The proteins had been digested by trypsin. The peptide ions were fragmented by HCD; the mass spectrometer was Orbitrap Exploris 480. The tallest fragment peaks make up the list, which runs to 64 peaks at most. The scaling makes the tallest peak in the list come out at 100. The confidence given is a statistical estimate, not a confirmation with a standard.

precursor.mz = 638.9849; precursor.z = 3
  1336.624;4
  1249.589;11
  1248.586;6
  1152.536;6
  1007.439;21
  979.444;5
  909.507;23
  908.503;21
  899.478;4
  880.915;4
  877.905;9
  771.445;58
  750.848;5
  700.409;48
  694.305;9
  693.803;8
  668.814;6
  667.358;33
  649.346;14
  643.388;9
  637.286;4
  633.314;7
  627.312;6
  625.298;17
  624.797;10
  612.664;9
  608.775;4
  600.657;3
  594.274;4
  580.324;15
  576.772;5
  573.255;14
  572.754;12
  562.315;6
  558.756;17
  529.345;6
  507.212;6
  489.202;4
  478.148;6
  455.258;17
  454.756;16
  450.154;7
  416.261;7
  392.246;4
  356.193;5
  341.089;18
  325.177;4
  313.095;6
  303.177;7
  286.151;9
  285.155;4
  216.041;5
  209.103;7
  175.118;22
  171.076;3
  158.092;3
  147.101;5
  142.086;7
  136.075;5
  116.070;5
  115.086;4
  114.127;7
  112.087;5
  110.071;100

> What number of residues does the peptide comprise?
14 residues long.

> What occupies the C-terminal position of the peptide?
Arginine (R).

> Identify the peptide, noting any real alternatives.
[+304.2071]-STSSPY[+79.9663]HAGNLLQR
Estimated confidence: 99%

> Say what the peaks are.
110.071 immonium H | 112.087 immonium R-NH3 | 136.075 immonium Y | 158.092 y1-NH3 | 175.118 y1 | 209.103 HA internal | 216.041 immonium Y(ph) | 285.155 GNL internal | 286.151 y2-NH3 | 303.177 y2 | 313.095 PY[+79.9663]-CO internal | 341.089 PY[+79.9663] internal | 356.193 AGNL internal | 392.246 b1 | 416.261 y3 | 454.756 y8(2+) | 455.258 y8(2+) isotope | 478.148 PY[+79.9663]H internal | 529.345 y4 | 562.315 b3-H2O | 572.754 b7(2+) | 573.255 b7(2+) isotope | 580.324 b3 | 624.797 y10(2+) | 633.314 p-NH3(3+) | 643.388 y5 | 649.346 b4-H2O | 667.358 b4 | 693.803 b10(2+) | 694.305 b10(2+) isotope | 700.409 y6 | 771.445 y7 | 908.503 y8 | 909.507 y8 isotope | 979.444 a6 | 1007.439 b6 | 1248.586 y10

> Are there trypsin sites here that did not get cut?
Missed sites: 0.

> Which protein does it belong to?
Inactive tyrosine-protein kinase PEAK1 (PEAK1, Q9H792), residues 875 to 888.

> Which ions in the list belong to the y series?
y1, y2, y3, y4, y5, y6, y7, y8 and y10.

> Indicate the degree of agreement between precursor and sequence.
Against the calculated m/z of 638.9847, the error is +0.4 ppm.